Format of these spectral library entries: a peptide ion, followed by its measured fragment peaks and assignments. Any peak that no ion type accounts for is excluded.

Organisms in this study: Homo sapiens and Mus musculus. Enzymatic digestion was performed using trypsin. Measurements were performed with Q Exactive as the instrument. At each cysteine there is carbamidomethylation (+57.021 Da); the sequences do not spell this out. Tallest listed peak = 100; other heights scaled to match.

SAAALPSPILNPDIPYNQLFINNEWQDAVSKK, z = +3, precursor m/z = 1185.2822
273.155,13.3 "a4"
283.139,21.5 "b4-H2O"
298.175,16.2 "int(LPS)"
301.150,100.0 "b4"
324.227,6.6 "int(PIL)"
325.187,7.8 "int(LNP)"
362.240,16.2 "y3"
369.212,12.9 "int(ALPS)"
386.238,22.6 "a5"
395.229,18.3 "int(LPSP)"
396.224,16.4 "b5-H2O"
414.234,28.4 "b5"
438.272,14.3 "int(PILN)"
440.214,6.2 "int(LNPD)"
503.224,7.0 "int(PYNQ)"
508.316,16.9 "int(PSPIL)"
532.345,13.8 "y5"
616.308,6.1 "int(PYNQL)"
622.354,24.7 "int(PSPILN)"
647.370,7.7 "y6"
650.349,5.3 "int(PILNPD)"
775.432,5.8 "y7"
961.510,9.8 "y8"
1090.546,7.8 "y9"
1097.552,28.5 "y18 2+"
1154.093,6.9 "y19 2+"
1204.585,7.4 "y10"
1260.142,29.4 "y21 2+"
1317.159,11.8 "y22 2+"
1318.632,23.4 "y11"
1373.695,7.4 "y23 2+"
1431.714,15.2 "y12"
1478.760,17.9 "y25 2+"
1561.798,6.2 "y27-H2O 2+"
1562.292,14.8 "y27-NH3 2+"
1570.805,65.7 "y27 2+"
1578.794,20.2 "y13"
1691.875,6.9 "y14"
2177.040,8.0 "y18-NH3"
2194.087,37.0 "y18"
2307.172,10.5 "y19"
Confidence: 0.99

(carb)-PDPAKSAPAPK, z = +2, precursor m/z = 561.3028
84.081,44.9 "imm(K-NH3)"
101.108,7.6 "imm(K)"
113.071,10.6 "a1"
129.102,57.1 "y1-H2O"
130.086,14.0 "y1-NH3"
141.066,19.9 "b1"
147.113,28.0 "y1"
226.155,21.3 "y2-H2O"
240.134,6.3 "int(APA)"
244.165,100.0 "y2"
256.092,8.8 "b2"
412.254,30.0 "y4"
433.758,80.2 "y9 2+"
483.292,11.6 "y5"
491.270,8.3 "y10 2+"
552.289,11.2 "precursor-H2O 2+"
570.323,35.0 "y6"
698.421,11.4 "y7"
710.352,7.3 "b7"
866.509,24.3 "y9"
878.436,7.9 "b9"
Confidence: 0.85

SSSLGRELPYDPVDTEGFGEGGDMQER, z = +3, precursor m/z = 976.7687
304.160,7.7 "y2"
312.155,16.5 "int(DPV)"
376.150,24.4 "int(PYD)"
413.204,7.0 "int(PVDT)"
542.245,7.1 "int(PVDTE)"
563.257,25.9 "y4"
651.818,7.7 "b12 2+"
687.294,7.8 "int(PYDPVD)"
717.342,8.3 "b7"
735.310,13.4 "y6"
792.328,58.9 "y7"
802.443,16.9 "a8"
830.436,74.6 "b8"
862.364,12.1 "y16 2+"
921.379,19.0 "y8"
960.391,8.0 "y9-H2O"
978.388,80.5 "y9"
1090.553,25.0 "b10"
1125.465,24.6 "y10"
1182.483,63.0 "y11"
1205.578,100.0 "b11"
1293.516,8.6 "y12-H2O"
1311.520,20.6 "y12"
1401.695,20.7 "b13"
1412.570,22.4 "y13"
1516.713,11.0 "b14"
1527.595,26.4 "y14"
1723.712,8.0 "y16"
Confidence: 0.99